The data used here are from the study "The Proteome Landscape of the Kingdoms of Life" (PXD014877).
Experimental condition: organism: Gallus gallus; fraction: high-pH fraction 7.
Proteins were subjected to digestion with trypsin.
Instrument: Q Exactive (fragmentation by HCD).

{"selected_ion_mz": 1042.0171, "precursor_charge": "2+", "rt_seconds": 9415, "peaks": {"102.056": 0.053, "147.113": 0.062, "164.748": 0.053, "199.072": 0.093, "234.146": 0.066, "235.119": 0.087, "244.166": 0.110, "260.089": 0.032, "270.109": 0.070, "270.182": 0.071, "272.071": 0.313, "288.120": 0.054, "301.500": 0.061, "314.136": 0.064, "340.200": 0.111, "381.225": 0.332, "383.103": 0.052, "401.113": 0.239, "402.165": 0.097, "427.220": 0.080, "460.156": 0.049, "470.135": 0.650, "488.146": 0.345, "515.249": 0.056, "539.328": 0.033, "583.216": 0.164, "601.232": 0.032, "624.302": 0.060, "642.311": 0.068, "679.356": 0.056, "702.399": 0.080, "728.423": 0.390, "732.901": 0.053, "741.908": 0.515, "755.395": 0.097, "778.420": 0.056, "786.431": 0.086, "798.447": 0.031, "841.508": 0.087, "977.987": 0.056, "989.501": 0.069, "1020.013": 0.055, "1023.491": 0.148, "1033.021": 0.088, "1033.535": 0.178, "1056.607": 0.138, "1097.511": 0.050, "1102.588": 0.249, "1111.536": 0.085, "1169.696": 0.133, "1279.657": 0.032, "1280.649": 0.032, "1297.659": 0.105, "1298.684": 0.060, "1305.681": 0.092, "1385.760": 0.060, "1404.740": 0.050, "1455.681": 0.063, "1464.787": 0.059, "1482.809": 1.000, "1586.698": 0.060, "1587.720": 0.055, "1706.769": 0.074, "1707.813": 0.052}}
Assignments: 102.06 is immonium E, 147.11 is y1, 235.12 is int PH, 270.11 is int AES-H2O, 272.07 is b3, 288.12 is int AES, 314.14 is int PSE, 381.23 is y3, 383.10 is b4-H2O, 401.11 is b4, 427.22 is int ESIP, 470.14 is b5-H2O, 488.15 is b5, 583.22 is b6-H2O, 601.23 is b6, 642.31 is int PSELSQ, 728.42 is y6, 732.90 is y13-H2O++, 741.91 is y13++, 798.45 is y14++, 841.51 is y7, 1033.02 is prec-H2O++, 1056.61 is y9, 1385.76 is y12, 1464.79 is y13-H2O, 1482.81 is y13
Sequence: C(+39.99)GAESIPSELSQLPHLPHK
ID confidence: 70%